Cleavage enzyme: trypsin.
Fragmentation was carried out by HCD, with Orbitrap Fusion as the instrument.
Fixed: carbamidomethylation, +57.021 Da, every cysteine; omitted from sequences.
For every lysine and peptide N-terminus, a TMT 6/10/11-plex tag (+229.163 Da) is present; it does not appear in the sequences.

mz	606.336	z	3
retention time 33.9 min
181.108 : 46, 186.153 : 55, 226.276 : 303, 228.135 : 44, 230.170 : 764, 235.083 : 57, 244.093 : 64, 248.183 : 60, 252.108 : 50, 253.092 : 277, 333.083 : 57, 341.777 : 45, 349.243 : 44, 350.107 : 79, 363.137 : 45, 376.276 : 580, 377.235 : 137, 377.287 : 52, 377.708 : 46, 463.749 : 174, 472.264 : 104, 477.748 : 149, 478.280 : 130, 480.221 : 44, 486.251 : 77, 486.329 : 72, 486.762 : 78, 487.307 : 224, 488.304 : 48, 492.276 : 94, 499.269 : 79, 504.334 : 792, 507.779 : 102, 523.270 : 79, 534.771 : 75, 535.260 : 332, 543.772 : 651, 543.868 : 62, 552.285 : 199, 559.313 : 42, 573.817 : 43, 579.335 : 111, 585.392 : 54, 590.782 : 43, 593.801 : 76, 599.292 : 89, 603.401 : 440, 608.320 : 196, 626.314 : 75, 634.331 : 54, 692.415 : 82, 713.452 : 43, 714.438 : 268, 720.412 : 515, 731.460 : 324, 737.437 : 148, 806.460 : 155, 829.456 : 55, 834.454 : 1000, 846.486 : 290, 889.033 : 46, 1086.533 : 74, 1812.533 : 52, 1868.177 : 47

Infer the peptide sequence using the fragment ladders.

Taking the precursor at m/z 606.336 with its charge of 3+, we get a neutral mass of 1815.986 Da.

Starting from water plus a proton (19.018), the y series reads from the C-terminus:
y1 376.276: +357.258 = K(+229.16)
y2 504.334: +128.058 = Q
y3 603.401: +99.067 = V
y4 731.460: +128.059 = Q
y5 846.486: +115.026 = D
End of the y ladder to MH+: 970.51 = an unassigned stretch

Beginning at a proton (1.007), read the b ions from the N-terminus:
b1 377.235: +376.228 = F with the terminal +229.16
b(n) 720.412: +343.177 = an unassigned stretch
b(n) 834.454: +114.042 = N
b(n) 1086.533: +252.079 = a gap consistent with D + H

From b 834.454, y 846.486 and the neutral mass: 137.06 = H

Partial sequence: F<343.177>NHDQVQK.

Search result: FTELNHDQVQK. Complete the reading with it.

343.177 = TEL (calculated 343.174)
Calculated mass 1815.988 Da; observed 1815.986 Da.

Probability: 0.99
Peak assignments: 228.14 [int(LN)], 230.17 [intact tag], 244.09 [int(DQ)], 252.11 [int(NH)], 253.09 [int(HD)], 349.24 [a1], 376.28 [y1], 377.24 [b1], 477.75 [b6-NH3++], 480.22 [int(LNHD)], 487.31 [y2-NH3], 492.28 [y6++], 504.33 [y2], 534.77 [b7-H2O++], 535.26 [b7-NH3++], 543.77 [b7++], 579.34 [a3], 585.39 [y3-H2O], 599.29 [b8-NH3++], 603.40 [y3], 692.42 [a4], 713.45 [y4-H2O], 714.44 [y4-NH3], 720.41 [b4], 731.46 [y4], 806.46 [a5], 829.46 [y5-NH3], 834.45 [b5], 846.49 [y5], 1086.53 [b7]